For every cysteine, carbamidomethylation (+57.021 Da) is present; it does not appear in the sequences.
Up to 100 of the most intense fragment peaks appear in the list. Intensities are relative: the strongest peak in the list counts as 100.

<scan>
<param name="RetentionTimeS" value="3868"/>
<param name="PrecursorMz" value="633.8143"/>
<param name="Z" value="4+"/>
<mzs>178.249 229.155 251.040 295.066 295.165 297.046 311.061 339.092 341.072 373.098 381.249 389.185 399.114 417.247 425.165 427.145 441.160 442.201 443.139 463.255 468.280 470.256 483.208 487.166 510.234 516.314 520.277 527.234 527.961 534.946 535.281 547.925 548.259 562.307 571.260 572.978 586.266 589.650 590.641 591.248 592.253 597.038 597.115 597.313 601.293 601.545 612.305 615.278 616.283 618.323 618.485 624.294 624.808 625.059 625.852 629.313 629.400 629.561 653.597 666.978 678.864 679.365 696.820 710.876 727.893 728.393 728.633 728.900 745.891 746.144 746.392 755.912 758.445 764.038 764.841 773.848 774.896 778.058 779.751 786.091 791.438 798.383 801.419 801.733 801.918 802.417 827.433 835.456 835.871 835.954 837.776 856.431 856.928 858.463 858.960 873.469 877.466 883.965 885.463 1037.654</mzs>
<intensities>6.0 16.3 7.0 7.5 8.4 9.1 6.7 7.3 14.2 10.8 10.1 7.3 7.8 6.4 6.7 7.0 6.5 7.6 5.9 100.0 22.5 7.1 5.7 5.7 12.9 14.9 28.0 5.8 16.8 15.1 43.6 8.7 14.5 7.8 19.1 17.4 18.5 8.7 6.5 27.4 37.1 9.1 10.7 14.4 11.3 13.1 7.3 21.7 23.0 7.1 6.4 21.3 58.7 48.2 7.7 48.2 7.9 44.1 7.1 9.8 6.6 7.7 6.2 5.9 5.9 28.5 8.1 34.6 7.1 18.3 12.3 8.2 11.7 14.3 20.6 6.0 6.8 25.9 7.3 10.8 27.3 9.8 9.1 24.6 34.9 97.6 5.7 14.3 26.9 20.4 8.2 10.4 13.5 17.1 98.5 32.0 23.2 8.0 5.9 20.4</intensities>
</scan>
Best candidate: ELSKLNDHDNQDHIDELVERL
Certainty: 90%
Elemental formula: C106H170N32O40; Calculated monoisotopic mass: 2531.2252 Da; Mass error: +1.1 ppm; Organism: Chlamydomonas reinhardtii
Fragment matches:
- y3, 417.25
- y4, 516.31
- y5, 629.40
- y6, 758.45
- y7, 873.47
- y9²⁺, 562.31
- y13²⁺, 798.38
- y19³⁺, 764.04
- y20³⁺, 801.73
- b13²⁺, 773.85
- y7-NH3, 856.43
- b13-H2O²⁺, 764.84
- precursor-H2O⁴⁺, 629.31
- precursor-NH3⁴⁺, 629.56

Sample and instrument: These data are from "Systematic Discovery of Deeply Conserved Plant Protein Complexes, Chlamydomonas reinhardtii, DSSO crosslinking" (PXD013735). Origin (species): Chlamydomonas reinhardtii. The sample was digested using chymotrypsin. The spectra come from Orbitrap Fusion Lumos, and fragmentation was by CID.